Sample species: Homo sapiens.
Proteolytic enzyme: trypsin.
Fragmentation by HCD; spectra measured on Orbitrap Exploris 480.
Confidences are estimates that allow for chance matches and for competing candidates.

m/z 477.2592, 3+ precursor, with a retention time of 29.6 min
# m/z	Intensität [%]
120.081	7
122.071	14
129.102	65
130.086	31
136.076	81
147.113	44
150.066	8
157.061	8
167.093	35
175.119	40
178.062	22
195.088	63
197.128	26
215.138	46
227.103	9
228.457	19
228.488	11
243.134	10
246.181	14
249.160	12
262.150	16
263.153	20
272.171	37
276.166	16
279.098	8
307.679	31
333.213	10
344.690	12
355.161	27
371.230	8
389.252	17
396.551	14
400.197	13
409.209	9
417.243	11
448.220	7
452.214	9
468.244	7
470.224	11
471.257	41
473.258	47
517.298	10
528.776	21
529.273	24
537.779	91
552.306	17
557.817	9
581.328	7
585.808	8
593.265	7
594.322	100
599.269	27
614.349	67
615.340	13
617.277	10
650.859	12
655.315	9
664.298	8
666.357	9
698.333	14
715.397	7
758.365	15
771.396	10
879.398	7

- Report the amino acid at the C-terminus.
  Arginine, i.e. R.

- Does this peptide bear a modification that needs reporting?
  No modifications to list.

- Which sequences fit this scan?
  ELIEKERDLER
Estimated confidence: firm
Runners-up: none close

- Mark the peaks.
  {"y1": 175.119, "a2": 215.138, "b2": 243.134, "y5 2+": 344.690, "int. IEK": 371.230, "y9 3+": 396.551, "y6 2+": 409.209, "y3": 417.243, "prec-H2O 3+": 471.257, "y7 2+": 473.258, "y8-H2O 2+": 528.776, "y8-NH3 2+": 529.273, "y8 2+": 537.779, "y9-NH3 2+": 585.808, "y9 2+": 594.322, "y10 2+": 650.859}